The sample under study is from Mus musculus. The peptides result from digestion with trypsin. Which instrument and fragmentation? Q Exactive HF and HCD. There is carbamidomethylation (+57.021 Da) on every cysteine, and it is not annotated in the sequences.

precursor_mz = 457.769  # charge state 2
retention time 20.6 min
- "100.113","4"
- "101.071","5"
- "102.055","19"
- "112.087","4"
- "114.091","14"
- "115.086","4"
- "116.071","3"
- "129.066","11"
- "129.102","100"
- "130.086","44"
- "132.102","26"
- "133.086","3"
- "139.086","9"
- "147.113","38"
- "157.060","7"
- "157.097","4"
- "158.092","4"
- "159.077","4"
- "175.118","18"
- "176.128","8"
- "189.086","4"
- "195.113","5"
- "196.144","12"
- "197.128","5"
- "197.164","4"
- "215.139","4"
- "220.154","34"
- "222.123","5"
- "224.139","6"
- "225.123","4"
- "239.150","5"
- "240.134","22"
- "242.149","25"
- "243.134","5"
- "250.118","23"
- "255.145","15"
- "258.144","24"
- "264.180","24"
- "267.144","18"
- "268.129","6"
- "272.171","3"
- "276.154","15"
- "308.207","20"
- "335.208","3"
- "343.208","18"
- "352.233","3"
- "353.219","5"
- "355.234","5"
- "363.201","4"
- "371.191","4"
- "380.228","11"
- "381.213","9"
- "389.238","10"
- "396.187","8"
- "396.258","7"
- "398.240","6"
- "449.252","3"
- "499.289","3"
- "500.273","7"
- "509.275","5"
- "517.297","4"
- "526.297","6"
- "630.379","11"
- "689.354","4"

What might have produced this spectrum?
[Formyl]-QKLQLEK
Estimated confidence: strong
Other possibilities: none

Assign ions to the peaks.
| m/z | ion |
|---|---|
| 101.071 | imm. Q |
| 102.055 | imm. E |
| 129.066 | a1 |
| 129.102 | y1-H2O |
| 130.086 | y1-NH3 |
| 147.113 | y1 |
| 157.060 | b1 |
| 258.144 | y2-H2O |
| 267.144 | b2-H2O |
| 268.129 | b2-NH3 |
| 276.154 | y2 |
| 355.234 | internal-LQL |
| 371.191 | internal-QLE |
| 380.228 | b3-H2O |
| 381.213 | b3-NH3 |
| 389.238 | y3 |
| 398.240 | b3 |
| 449.252 | p-NH3 2+ |
| 499.289 | y4-H2O |
| 500.273 | y4-NH3 |
| 509.275 | b4-NH3 |
| 517.297 | y4 |
| 526.297 | b4 |
| 630.379 | y5 |

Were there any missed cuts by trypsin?
missed=1; after K2.

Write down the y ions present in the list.
y1, y2, y3, y4 and y5.

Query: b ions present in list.
b1, b3 and b4.

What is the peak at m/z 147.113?
The ion observed at m/z 147.113 is y1. It represents the last residue (K), charge 1+.